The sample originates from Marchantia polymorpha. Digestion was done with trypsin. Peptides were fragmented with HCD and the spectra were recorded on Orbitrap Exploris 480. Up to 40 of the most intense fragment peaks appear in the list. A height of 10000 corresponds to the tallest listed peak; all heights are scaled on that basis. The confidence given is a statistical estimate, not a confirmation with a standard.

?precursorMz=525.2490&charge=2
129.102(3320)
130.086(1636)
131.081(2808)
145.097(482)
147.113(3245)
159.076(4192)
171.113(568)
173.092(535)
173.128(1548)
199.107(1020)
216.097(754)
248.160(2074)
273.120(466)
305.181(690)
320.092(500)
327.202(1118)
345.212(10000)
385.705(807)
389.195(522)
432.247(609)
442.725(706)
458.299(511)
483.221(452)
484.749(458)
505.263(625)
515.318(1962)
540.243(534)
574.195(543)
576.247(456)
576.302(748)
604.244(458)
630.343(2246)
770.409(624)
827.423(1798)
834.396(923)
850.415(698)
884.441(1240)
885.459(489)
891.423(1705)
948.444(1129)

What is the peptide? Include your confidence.
TGGGM(ox)DGLPTK
Match confidence: firm, 99%
Close rivals: none found

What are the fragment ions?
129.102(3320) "y(1)-18"
130.086(1636) "y(1)-17"
131.081(2808) "a(2)"
145.097(482) "unknown"
147.113(3245) "y(1)"
159.076(4192) "b(2)"
171.113(568) "GL internal"
173.092(535) "unknown"
173.128(1548) "unknown"
199.107(1020) "PT internal"
216.097(754) "b(3)"
248.160(2074) "y(2)"
273.120(466) "b(4)"
305.181(690) "unknown"
320.092(500) "GM(ox)D internal"
327.202(1118) "y(3)-18"
345.212(10000) "y(3)"
385.705(807) "unknown"
389.195(522) "y(7)^2"
432.247(609) "unknown"
442.725(706) "unknown"
458.299(511) "y(4)"
483.221(452) "unknown"
484.749(458) "unknown"
505.263(625) "unknown"
515.318(1962) "y(5)"
540.243(534) "unknown"
574.195(543) "b(7)-18"
576.247(456) "unknown"
576.302(748) "unknown"
604.244(458) "unknown"
630.343(2246) "y(6)"
770.409(624) "unknown"
827.423(1798) "y(9)-64"
834.396(923) "y(8)"
850.415(698) "unknown"
884.441(1240) "y(10)-64"
885.459(489) "unknown"
891.423(1705) "y(9)"
948.444(1129) "y(10)"